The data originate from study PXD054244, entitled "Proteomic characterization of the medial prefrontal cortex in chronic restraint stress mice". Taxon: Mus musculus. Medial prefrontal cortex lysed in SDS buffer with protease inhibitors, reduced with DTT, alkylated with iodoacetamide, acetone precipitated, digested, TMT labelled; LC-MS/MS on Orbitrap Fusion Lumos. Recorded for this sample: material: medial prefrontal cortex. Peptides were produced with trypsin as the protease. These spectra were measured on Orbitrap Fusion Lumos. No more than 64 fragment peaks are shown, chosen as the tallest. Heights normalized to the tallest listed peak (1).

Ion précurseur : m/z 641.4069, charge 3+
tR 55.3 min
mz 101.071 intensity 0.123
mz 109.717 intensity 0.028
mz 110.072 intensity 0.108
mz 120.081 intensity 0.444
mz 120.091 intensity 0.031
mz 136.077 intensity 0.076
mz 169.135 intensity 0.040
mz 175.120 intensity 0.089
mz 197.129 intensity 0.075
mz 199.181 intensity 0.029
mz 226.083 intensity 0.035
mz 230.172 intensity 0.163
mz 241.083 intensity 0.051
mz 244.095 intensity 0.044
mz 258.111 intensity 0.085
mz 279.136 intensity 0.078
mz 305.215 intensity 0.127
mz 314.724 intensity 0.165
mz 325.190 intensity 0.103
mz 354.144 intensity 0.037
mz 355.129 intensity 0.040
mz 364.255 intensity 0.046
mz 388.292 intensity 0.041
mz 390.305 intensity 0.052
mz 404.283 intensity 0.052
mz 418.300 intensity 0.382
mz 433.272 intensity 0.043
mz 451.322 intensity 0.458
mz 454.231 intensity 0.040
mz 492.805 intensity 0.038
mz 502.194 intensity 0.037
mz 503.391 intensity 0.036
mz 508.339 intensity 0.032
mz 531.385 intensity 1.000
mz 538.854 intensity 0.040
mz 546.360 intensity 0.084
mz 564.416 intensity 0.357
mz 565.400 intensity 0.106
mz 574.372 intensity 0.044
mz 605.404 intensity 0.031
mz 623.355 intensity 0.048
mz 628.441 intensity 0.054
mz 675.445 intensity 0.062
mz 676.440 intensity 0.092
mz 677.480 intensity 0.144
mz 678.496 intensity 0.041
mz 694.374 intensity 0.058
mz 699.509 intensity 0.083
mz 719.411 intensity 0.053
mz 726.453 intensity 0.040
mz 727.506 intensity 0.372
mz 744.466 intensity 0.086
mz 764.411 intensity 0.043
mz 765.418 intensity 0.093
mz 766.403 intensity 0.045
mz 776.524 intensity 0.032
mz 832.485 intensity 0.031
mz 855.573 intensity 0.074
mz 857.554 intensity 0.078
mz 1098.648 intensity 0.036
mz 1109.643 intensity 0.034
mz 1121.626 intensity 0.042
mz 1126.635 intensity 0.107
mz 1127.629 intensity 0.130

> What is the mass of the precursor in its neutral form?
Evaluating 3 × (m/z − 1.00728) gives 1921.199 Da.

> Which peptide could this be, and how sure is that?
[TMTpro]-LLPVQENFLLK[TMTpro] (0.99)

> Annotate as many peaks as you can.
- 531.385: b_2+
- 451.322: y_1+
- 120.081: imm F
- 418.300: b_1+
- 727.506: b_4+
- 305.215: cleaved tag
- 101.071: imm Q
- 325.190: int PVQ
- 258.111: int QE
- 699.509: a_4+
- 197.129: int PV
- 855.573: b_5+
- 628.441: b_3+
- 390.305: a_1+
- 244.095: int EN
- 454.231: int PVQE
- 169.135: int PV-CO
- 1098.648: b_7+
- 503.391: a_2+
- 226.083: int EN-H2O

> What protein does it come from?
Calbindin (Calb1, P12658), residues 170 to 180 (not unique: other genes encoding it, 1).

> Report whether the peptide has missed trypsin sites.
None present.